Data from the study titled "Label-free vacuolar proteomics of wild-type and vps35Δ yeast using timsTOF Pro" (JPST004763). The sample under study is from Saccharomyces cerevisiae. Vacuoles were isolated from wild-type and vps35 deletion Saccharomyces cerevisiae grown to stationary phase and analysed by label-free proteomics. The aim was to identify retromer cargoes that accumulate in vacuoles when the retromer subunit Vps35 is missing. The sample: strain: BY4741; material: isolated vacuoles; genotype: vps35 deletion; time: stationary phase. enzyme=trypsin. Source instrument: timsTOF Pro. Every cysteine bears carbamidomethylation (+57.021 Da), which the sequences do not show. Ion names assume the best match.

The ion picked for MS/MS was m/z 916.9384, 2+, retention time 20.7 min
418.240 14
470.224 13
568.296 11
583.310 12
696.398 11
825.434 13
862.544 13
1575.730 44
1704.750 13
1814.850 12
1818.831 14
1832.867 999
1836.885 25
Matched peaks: 1575.730 is y13, 1704.750 is y14 +E, 470.224 is b4, 583.310 is b5 +L, 696.398 is b6 +I, 825.434 is b7 +E, 568.296 is b9 2+ +YF, 1832.867 is precursor
Best match: KEPDLIEYFESSGYR
Conf.: 90%
Runners-up: none close
Modified residues: none
Chemical formula: C83H121N19O28
Theoretical neutral mass: 1831.8628 Da
Explained intensity: 93%
Backbone bonds with an ion: 7 of 14
Source protein: Vacuolar protein sorting/targeting protein VPS10 (PEP1, P32319)
Taxon: Saccharomyces cerevisiae
Neutral mass: 1831.862 Da
Order not shown by the fragments: P3-D4, Y8-F9, E10-R15